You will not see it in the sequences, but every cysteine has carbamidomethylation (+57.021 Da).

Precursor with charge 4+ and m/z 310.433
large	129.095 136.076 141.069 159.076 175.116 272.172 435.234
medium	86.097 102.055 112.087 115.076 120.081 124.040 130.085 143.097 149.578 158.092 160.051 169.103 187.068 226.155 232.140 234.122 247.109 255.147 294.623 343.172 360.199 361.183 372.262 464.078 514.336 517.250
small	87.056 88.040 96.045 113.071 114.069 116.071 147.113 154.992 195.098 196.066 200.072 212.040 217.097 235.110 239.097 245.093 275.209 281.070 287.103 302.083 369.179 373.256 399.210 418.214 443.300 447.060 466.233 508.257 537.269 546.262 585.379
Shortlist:
1) EEKPAVAAAPKK, probability 90%
Elemental formula: C55H95N15O17
Calculated monoisotopic mass: 1237.7030 Da
Bonds covered: 6 of 11
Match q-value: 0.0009
Source protein: Alpha-crystallin B chain (Cryab, P23927)
Order not shown by the fragments: E1-V6
Annotated peaks: y1 (147.113), y2 (275.209), y3 (372.262), y4 (443.300), y5 (514.336), y6 (585.379), y1-NH3 (130.085), b3-H2O (369.179), b4-H2O (466.233), b5-H2O (537.269), a1 (102.055)

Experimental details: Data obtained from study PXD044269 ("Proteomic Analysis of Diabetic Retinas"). The sample was obtained from Mus musculus. The sample: strain: C57BL/6J; material: retina; extract: global proteome (no glycan enrichment). Digestion: trypsin. Acquisition was done on LTQ Orbitrap Velos.